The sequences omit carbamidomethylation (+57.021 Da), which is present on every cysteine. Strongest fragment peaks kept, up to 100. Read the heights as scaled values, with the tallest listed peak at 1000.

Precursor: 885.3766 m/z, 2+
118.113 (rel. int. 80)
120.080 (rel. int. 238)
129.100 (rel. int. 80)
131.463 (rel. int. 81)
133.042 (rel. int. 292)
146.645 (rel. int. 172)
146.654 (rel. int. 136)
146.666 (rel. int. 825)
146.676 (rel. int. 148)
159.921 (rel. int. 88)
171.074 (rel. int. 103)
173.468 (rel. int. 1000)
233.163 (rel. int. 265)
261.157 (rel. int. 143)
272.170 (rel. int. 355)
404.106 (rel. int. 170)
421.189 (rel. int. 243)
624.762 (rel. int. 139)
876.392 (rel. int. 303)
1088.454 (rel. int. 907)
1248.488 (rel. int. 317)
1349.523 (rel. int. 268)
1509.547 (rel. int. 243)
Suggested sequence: FLCTCPDCDETVPR
Probability correct: 85%
Alternative assignments: another sequence or form, 15%
Modifications: only the fixed ones
Formula: C72H112N20O26S3
Matched intensity: 56%
From protein: XIAP-associated factor 1 (H4Q32_013218, A0ABQ8M0A9)
Taxon: Labeo rohita
Fragment matches: 1088.454 (y9+), 272.170 (y2+), 1248.488 (y10+), 876.392 (y7+), 133.042 (Imm-C(cam)), 1349.523 (y11+), 233.163 (a2+), 421.189 (b3+), 1509.547 (y12+), 120.080 (Imm-F), 261.157 (b2+), 624.762 (y10++)

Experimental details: The sample material stems from Labeo rohita. Proteomic comparison of intestine tissue of Labeo rohita (rohu) infected with Aeromonas hydrophila versus PBS-injected controls, sampled 48 hours after challenge. Label-free discovery proteomics on four pooled samples per group, with targeted SRM validation. The sample: material: intestine tissue; treatment: vehicle (PBS injection); time: 48 hours post infection. Proteins were subjected to digestion with trypsin. Precursors were fragmented using HCD; instrument: Orbitrap Fusion.